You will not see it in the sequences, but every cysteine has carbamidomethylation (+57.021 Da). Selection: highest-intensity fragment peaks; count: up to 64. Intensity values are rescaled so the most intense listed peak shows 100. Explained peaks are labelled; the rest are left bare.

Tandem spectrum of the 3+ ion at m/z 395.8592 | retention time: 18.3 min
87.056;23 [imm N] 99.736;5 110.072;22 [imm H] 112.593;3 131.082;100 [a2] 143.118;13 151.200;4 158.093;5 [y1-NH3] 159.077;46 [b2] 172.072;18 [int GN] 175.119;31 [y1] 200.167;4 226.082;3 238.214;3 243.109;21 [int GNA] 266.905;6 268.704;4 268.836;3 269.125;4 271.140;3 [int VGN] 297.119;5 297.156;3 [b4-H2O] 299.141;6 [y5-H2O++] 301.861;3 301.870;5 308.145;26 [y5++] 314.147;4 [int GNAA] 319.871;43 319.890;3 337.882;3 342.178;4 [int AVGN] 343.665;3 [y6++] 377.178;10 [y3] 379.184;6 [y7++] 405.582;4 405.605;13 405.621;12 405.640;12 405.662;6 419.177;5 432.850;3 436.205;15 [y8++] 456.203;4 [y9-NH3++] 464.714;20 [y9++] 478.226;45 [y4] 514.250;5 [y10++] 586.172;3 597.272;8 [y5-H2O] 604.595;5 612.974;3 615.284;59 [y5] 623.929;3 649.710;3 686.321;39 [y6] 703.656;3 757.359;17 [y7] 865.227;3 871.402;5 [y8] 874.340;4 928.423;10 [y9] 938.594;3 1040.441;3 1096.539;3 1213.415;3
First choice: SAVGNAAHTSDR (99%)
Mods: none | Elemental formula: C46H76N18O19 | Monoisotopic mass: 1184.5534 Da | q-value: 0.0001 | Protein match: Breast cancer anti-estrogen resistance protein 1 (BCAR1, P56945)

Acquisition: The analysed material came from Homo sapiens. The study examines how two DNA damaging agents, etoposide and hydroxyurea, change the phosphorylation of the NF-kB subunit RelA and its binding partners over time in U2OS cells. HA-tagged RelA was immunoprecipitated from cells treated for 30, 60 or 120 min or from DMSO controls, in three biological replicates, and phosphopeptides were quantified label-free. Recorded for this sample: strain: U2OS expressing HA-RelA; material: HA-RelA immunoprecipitate from cell lysate; genotype: stable HA-RelA expression; extract: TiO2 phosphopeptide enrichment; medium: DMEM with 10% fetal bovine serum. The peptides result from digestion with trypsin. Instrument: Q Exactive HF, CID.